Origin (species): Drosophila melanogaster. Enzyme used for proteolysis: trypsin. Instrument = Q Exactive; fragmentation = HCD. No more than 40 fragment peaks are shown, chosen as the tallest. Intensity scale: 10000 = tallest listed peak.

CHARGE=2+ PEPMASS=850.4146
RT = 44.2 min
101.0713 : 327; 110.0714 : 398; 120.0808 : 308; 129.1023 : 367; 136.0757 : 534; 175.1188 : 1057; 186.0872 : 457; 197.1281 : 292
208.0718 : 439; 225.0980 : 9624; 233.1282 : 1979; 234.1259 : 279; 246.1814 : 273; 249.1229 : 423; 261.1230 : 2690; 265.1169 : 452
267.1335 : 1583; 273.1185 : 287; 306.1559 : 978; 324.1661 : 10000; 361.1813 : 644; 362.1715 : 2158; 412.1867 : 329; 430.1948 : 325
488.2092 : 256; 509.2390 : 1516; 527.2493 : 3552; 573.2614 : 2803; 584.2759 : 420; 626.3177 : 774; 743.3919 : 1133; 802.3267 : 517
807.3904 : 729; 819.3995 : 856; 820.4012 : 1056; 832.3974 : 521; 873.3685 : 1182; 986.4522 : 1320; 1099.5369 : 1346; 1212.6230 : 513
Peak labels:
101.0713	imm Q
175.1188	y1
186.0872	b2
273.1185	b3
361.1813	y3
488.2092	b5
573.2614	y5
802.3267	y7
873.3685	y8
986.4522	y9
1099.5369	y10
1212.6230	y11
Best hit: ANSSQIILANDPDADR
Confidence in the match: secure
Chemical formula: C69H114N22O28; Calculated monoisotopic mass: 1698.8173 Da; Error: -1.6 ppm; Bonds covered: 10 of 15; Species: Drosophila melanogaster; Observed mass: 1698.815 Da